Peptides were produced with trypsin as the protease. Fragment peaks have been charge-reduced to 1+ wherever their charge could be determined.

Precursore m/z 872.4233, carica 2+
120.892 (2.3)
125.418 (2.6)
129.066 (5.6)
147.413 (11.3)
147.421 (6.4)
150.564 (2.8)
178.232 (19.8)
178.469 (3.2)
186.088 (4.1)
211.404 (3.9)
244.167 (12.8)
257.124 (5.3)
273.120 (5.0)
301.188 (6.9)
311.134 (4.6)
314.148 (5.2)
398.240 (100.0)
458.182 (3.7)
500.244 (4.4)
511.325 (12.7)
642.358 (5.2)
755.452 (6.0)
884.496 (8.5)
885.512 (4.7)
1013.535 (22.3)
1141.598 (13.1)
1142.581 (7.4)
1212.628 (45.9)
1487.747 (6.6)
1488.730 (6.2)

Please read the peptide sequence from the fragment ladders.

Precursor at m/z 872.4233 and 2+, hence neutral mass 1742.832 Da.

y ladder as read from the C-terminus, with water plus a proton (19.018) as the base:
y2 244.167: +225.149 = maybe K + P; order not shown
y3 301.188: +57.021 = G
y4 398.240: +97.052 = P
y5 511.325: +113.085 = L/I
y6 642.358: +131.033 = M
y7 755.452: +113.094 = L/I
y8 884.496: +129.044 = E
y9 1013.535: +129.039 = E
y10 1141.598: +128.063 = Q
y11 1212.628: +71.030 = A
The gap from the last y ion to the whole peptide (MH+) is 531.21, which corresponds to an unassigned stretch

The b series goes from the N-terminus, and its starting value is a proton (1.007):
b(n) 129.066: +128.059 = maybe Q, or A + G; order not shown
b(n) 257.124: +128.058 = Q
b(n) 314.148: +57.024 = G

Given the precursor mass, the b ion at 314.148 and the y ion at 1212.628 break bonds that are 218.07 apart: maybe A + M(+15.99), or M + S; order not shown

Putting the steps together: [128.059 Da]QG[218.07 Da]AQEELMLPG[225.149 Da]. This is not a full sequence. L is written for L/I.

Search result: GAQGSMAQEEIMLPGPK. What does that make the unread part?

GA accounts for the 128.059 gap (calc. 128.059).
SM accounts for the 218.07 gap (calc. 218.073).
PK accounts for the 225.149 gap (calc. 225.148).
Whole peptide: calculated 1742.833 Da, measured 1742.832.

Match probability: 0.99
Annotated peaks: b2+ (129.066) | int(QG) (186.088) | y2+ (244.167) | b3+ (257.124) | int(QGS) (273.120) | y3+ (301.188) | b4+ (314.148) | y4+ (398.240) | y5+ (511.325) | y6+ (642.358) | y7+ (755.452) | y8+ (884.496) | y9+ (1013.535) | y10+ (1141.598) | y11+ (1212.628) | y14+ (1487.747)